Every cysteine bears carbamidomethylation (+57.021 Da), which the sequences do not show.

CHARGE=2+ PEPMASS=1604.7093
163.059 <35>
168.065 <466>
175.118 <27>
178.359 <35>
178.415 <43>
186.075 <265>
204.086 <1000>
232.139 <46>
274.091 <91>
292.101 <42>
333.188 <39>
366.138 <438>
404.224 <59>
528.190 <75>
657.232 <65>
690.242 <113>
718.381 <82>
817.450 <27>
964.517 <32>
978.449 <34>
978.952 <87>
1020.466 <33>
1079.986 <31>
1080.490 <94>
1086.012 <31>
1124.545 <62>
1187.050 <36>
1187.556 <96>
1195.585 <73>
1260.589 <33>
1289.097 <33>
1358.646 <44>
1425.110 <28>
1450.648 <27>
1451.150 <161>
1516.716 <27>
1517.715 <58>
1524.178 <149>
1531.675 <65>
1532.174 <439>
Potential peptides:
- ITPNNNGTYACFVSNLATGR with an N-glycan of about 1038 Da, composition not settled 90%
Measured neutral mass: 3207.404 Da
Fragment matches: 168.065 [HexNAc-2H2O], 175.118 [y1], 186.075 [HexNAc-H2O], 204.086 [HexNAc], 232.139 [y2], 333.188 [y3], 366.138 [HexHexNAc], 404.224 [y4], 528.190 [Hex2HexNAc], 718.381 [y7], 817.450 [y8], 964.517 [y9], 978.449 [y18 2+], 1020.466 [y19-NH3 2+], 1124.545 [y10], 1187.050 [Y1 2+], 1187.556 [Y1 2+ iso1], 1195.585 [y11], 1358.646 [y12], 1450.648 [Y4 2+], 1516.716 [y14], 1531.675 [Y5 2+]

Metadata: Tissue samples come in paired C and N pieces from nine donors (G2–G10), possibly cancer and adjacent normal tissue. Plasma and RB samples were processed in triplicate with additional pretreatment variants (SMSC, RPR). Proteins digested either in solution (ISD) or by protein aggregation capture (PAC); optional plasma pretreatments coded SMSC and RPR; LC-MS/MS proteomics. The proteins were cleaved with trypsin. Note that fragmentation was by HCD.